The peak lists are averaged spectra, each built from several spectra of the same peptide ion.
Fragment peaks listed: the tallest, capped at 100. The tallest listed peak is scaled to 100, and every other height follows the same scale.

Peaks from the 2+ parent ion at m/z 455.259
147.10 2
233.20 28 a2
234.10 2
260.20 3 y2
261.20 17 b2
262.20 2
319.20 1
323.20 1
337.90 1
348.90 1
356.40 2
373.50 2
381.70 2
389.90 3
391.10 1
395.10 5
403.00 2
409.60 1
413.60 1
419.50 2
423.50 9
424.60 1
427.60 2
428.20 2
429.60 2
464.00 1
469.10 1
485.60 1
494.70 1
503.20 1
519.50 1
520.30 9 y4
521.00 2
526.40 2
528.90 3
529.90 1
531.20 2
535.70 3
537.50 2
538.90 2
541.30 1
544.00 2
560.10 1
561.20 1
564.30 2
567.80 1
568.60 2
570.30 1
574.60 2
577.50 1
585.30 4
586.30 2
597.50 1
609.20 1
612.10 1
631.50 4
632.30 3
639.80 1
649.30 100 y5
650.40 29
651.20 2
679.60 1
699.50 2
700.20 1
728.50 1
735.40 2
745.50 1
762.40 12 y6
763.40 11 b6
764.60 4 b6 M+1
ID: FLEM[+15.9949]LLK (almost certain)
Chemical formula: C43H72N8O11S
Calculated mass: 908.5041 Da
Source protein: L-seryl-tRNA(Sec) selenium transferase (selA, P0A821)
Residues: 457-463
Order not fixed by the main ion series: M4-L5

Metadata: Taxonomy: Escherichia coli. Fragmentation was carried out by CID. Fragments were measured at unit resolution, so match them within 0.5 m/z.